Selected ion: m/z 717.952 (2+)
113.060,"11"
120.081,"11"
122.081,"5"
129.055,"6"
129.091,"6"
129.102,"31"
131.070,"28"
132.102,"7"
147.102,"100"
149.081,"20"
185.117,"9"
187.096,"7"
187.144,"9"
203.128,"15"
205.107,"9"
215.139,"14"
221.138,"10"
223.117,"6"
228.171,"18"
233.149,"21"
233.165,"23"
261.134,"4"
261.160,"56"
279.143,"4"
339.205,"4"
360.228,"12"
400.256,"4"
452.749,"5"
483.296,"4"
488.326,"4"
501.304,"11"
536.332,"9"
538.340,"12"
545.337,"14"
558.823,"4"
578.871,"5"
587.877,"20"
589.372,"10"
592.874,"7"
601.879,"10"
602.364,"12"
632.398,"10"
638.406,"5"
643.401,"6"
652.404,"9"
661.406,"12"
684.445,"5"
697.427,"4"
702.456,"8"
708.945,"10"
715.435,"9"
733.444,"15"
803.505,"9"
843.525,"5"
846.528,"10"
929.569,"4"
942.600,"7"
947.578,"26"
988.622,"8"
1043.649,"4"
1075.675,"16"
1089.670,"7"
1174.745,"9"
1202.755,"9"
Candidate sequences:
1. IFVKTLTGKTITL: 99%
Modified residues: none; Calculated mass: 1433.8858 Da; Explained intensity: 56%; Cleavages seen: 11 of 12; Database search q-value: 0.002; Observed mass: 1433.889 Da; Stretches of unproven order: G8-K9
Fragment assignments:
immonium F	120.081
y1	132.102
y2-H2O	215.139
int. VK	228.171
y2	233.149
a2	233.165
b2	261.160
b3	360.228
int. LTGK	400.256
b4	488.326
b10-H2O++	536.332
y10++	538.340
b10++	545.337
y11-H2O++	578.871
y11++	587.877
b5	589.372
b11-H2O++	592.874
b11++	601.879
y6	632.398
b12-H2O++	643.401
b12++	652.404
y12++	661.406
b6-H2O	684.445
b6	702.456
precursor-H2O++	708.945
y7-H2O	715.435
y7	733.444
b7	803.505
y8	846.528
y9-H2O	929.569
y9	947.578
b9	988.622
y10	1075.675
b10	1089.670
y11	1174.745
b11	1202.755

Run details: Taxonomy: Homo sapiens. Sample details: strain: HMy2.C1R transfected with HLA-B*40:02; material: B lymphoblastoid cells; extract: HLA class I-bound peptides (W6/32 immunoaffinity, acid elution). Which protease was used? None; the peptides were measured undigested. Instrument and fragmentation method: Q Exactive, HCD.